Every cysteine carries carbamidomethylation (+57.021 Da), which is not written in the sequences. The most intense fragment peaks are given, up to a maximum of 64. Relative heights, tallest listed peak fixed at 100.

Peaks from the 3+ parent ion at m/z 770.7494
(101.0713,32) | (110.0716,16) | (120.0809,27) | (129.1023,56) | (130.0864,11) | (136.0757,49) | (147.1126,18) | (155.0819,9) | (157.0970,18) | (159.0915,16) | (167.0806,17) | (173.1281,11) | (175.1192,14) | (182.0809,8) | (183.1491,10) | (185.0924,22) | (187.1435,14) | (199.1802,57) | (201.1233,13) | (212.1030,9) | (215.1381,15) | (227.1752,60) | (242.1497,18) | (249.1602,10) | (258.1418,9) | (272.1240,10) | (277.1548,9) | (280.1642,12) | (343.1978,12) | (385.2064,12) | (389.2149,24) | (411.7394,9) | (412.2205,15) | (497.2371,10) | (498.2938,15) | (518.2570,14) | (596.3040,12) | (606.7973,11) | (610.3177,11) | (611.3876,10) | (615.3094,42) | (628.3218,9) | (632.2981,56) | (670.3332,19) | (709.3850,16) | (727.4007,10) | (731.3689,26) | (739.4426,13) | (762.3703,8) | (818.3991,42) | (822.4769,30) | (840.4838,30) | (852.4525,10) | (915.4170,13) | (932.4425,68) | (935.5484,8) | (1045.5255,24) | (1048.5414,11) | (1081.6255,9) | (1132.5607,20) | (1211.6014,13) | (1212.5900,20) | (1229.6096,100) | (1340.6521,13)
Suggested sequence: LLVGDIQTIQPSLNSVNEGGQK
Confidence in the match: 0.99
Modified residues: none
Calculated mass: 2309.2227 Da
Error: +1.6 ppm
Neutral mass: 2309.226 Da
Stretches of unproven order: V3-D5, I6-T8, I9-Q10, G19-Q21
Ions assigned:
| m/z | ion |
|---|---|
| 101.07 | imm. Q |
| 129.10 | y1-H2O |
| 130.09 | y1-NH3 |
| 147.11 | y1 |
| 157.10 | internal VG |
| 167.08 | internal PS-H2O |
| 173.13 | internal SL-CO |
| 185.09 | internal PS |
| 187.14 | internal TI-CO |
| 199.18 | a2 |
| 201.12 | internal SL |
| 215.14 | internal TI |
| 227.18 | b2 |
| 242.15 | internal IQ |
| 258.14 | y2-NH3 |
| 272.12 | internal VGD |
| 343.20 | internal IQT |
| 385.21 | internal LVGD |
| 389.21 | y4 |
| 412.22 | internal PSLN |
| 498.29 | b5 |
| 518.26 | y5 |
| 606.80 | y12-NH3^2 |
| 615.31 | y12^2 |
| 632.30 | y6 |
| 670.33 | y13-H2O^2 |
| 731.37 | y7 |
| 818.40 | y8 |
| 822.48 | b8-H2O |
| 840.48 | b8 |
| 915.42 | y9-NH3 |
| 932.44 | y9 |
| 935.55 | b9-H2O |
| 1045.53 | y10 |
| 1081.63 | b10 |
| 1132.56 | y11 |
| 1211.60 | y12-H2O |
| 1212.59 | y12-NH3 |
| 1229.61 | y12 |
| 1340.65 | y13-NH3 |

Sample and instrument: Organism of origin: Mus musculus. Recorded for this sample: genotype: wild type; material: bladder; extract: integral membrane fraction (carbonate-extracted); time: adult. Proteins were digested with trypsin.